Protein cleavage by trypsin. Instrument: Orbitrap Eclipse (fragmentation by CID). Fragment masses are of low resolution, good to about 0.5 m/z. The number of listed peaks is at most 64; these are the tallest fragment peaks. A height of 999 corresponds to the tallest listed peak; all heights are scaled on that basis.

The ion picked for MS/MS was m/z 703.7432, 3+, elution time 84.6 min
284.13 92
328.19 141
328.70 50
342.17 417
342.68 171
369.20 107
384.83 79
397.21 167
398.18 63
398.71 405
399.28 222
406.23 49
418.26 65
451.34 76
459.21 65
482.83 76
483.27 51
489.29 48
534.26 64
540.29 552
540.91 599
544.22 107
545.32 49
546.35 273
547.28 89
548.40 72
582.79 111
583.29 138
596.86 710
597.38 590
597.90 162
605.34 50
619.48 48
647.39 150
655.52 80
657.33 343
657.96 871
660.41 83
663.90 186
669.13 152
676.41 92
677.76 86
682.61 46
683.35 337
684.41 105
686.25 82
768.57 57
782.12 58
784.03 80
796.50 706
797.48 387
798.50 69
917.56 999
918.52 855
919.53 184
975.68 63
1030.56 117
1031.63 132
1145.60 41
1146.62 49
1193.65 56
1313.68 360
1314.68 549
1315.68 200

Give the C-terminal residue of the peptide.
Arginine [R].

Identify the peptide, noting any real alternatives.
(tmtpro)-LAGHLPADIPLYGLQAR
Certainty: 99%

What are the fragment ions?
544.22 = y5 | 917.56 = y8 | 459.21 = y8(2+) | 1030.56 = y9 | 1145.60 = y10 | 1313.68 = y12 | 657.33 = y12(2+) | 418.26 = b1 | 489.29 = b2 | 546.35 = b3 | 683.35 = b4 | 342.17 = b4(2+) | 796.50 = b5 | 398.71 = b5(2+) | 482.83 = b7(2+) | 540.29 = b8(2+) | 596.86 = b9(2+) | 768.57 = a5 | 545.32 = y5 iso1 | 547.28 = b3 iso1 | 684.41 = b4 iso1 | 797.48 = b5 iso1

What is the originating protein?
Siderophore biosynthesis non-ribosomal peptide synthetase modules, Bacillibactin synthetase component F (KY5_0303c, A0A291Q0R2), residues 1086 to 1102.

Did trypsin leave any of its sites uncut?
No site was missed.

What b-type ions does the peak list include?
b1, b2, b3, b4, b5, b7, b8 and b9.